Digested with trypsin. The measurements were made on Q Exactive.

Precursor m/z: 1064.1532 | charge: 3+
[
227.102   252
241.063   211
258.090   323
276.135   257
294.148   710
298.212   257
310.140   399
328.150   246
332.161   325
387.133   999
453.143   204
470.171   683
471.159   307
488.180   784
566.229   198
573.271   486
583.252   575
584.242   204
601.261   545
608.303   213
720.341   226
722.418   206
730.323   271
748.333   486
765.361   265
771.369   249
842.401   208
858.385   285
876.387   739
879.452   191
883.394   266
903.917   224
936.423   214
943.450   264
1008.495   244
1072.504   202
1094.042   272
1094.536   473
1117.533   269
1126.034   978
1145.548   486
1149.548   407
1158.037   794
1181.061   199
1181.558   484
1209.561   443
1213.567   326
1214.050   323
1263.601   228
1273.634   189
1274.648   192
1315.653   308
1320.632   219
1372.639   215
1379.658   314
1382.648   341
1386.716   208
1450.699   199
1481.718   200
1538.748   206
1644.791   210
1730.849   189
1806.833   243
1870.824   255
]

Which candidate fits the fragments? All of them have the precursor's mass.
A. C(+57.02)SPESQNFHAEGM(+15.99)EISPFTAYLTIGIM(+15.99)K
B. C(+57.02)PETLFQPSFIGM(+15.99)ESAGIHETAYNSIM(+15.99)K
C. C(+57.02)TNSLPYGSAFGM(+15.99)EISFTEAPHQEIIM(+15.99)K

Option B.

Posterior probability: 0.99
Identified fragments: b(3) at 387.133 | y(21)-CH4SO++ at 1126.034 | y(21)++ at 1158.037 | b(4) at 488.180 | b(7) at 876.387 | y(2) at 294.148 | b(4)-H2O at 470.171 | b(5)-H2O at 583.252 | b(5) at 601.261 | a(5) at 573.271 | b(6) at 748.333 | y(10) at 1209.561 | PET-H2O internal at 310.140 | PSF internal at 332.161 | b(2) at 258.090 | y(12) at 1379.658 | y(12)-CH4SO at 1315.653 | b(7)-H2O at 858.385 | b(6)-H2O at 730.323 | y(8) at 943.450 | y(2)-H2O at 276.135 | y(17) at 1870.824 | PE internal at 227.102 | y(6) at 771.369 | PET internal at 328.150 | y(9)-CH4SO at 1008.495 | y(17)-CH4SO at 1806.833 | a(6) at 720.341 | b(11) at 1320.632 | y(5) at 608.303 | y(7) at 842.401 | y(9) at 1072.504 | y(13) at 1450.699 | y(8)-CH4SO at 879.452